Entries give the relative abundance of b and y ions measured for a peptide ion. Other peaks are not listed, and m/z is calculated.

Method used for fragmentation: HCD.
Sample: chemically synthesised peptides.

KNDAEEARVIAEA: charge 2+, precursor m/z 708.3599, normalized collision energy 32
219.098 176 y2
290.135 294 y3
358.172 118 b3
403.219 59 y4
429.209 411 b4
457.720 646 b8(2+)
507.254 823 b9(2+)
558.252 118 b5
563.796 881 b10(2+)
599.315 646 b11(2+)
658.388 352 y6
663.836 646 b12(2+)
687.294 118 b6
729.425 823 y7
758.332 59 b7
858.468 705 y8
914.433 176 b8
987.511 999 y9
1013.501 352 b9
1126.585 352 b10
1197.622 294 b11

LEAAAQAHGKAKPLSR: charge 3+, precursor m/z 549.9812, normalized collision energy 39
175.119 300 y1
236.648 50 y4(2+)
243.134 749 b2
262.151 60 y2
314.171 190 b3
385.208 40 b4
428.772 100 y8(2+)
472.288 679 y4
497.301 619 y9(2+)
532.820 270 y10(2+)
596.849 170 y11(2+)
600.383 230 y5
632.368 470 y12(2+)
667.886 380 y13(2+)
671.420 420 y6
703.405 829 y14(2+)
767.926 280 y15(2+)
799.515 270 y7
856.536 999 y8
993.595 539 y9
1064.632 280 y10
1192.691 50 y11

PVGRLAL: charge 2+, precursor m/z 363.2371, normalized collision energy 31
132.102 40 y1
197.128 40 b2
203.139 30 y2
205.629 20 b4(2+)
410.251 20 b4
472.324 10 y4
523.335 20 b5
529.346 799 y5
594.372 20 b6
628.414 999 y6

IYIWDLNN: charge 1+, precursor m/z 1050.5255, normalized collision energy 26
133.061 30 y1
247.104 260 y2
277.155 999 b2
360.188 170 y3
390.239 669 b3
475.215 100 y4
576.318 270 b4
661.294 390 y5
691.345 839 b5
774.378 120 y6
804.429 290 b6
918.472 120 b7
937.441 30 y7

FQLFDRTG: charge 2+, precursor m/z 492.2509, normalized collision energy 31
276.134 470 b2
298.145 30 y5(2+)
333.188 100 y3
389.218 50 b3
448.215 110 y4
595.283 430 y5
708.367 999 y6
836.426 70 y7

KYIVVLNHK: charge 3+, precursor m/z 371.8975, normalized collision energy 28
147.113 70 y1
199.611 10 y3(2+)
256.153 120 y4(2+)
284.172 430 y2
292.166 80 b2
305.687 90 y5(2+)
355.221 40 y6(2+)
398.215 599 y3
405.250 579 b3
411.763 30 y7(2+)
493.295 120 y8(2+)
504.318 869 b4
511.299 999 y4
603.386 190 b5
610.367 470 y5
709.436 210 y6
822.520 20 y7

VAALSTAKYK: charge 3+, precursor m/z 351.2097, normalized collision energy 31
147.113 370 y1
171.113 220 b2
242.150 40 b3
305.682 30 y5(2+)
310.176 180 y2
349.198 100 y6(2+)
405.740 160 y7(2+)
438.271 150 y3
441.258 100 y8(2+)
476.777 40 y9(2+)
509.308 180 y4
610.356 310 y5
697.388 999 y6
810.472 270 y7
881.509 40 y8

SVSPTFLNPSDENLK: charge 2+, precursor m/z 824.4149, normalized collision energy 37
147.113 80 y1
187.108 350 b2
260.197 70 y2
274.140 90 b3
374.240 170 y3
401.701 30 y7(2+)
503.282 190 y4
618.309 110 y5
619.309 30 b6
687.849 10 y12(2+)
705.341 90 y6
802.394 999 y7
916.437 340 y8
1029.521 180 y9
1030.520 70 b10
1176.589 120 y10
1277.637 70 y11
1374.690 50 y12
1461.722 10 y13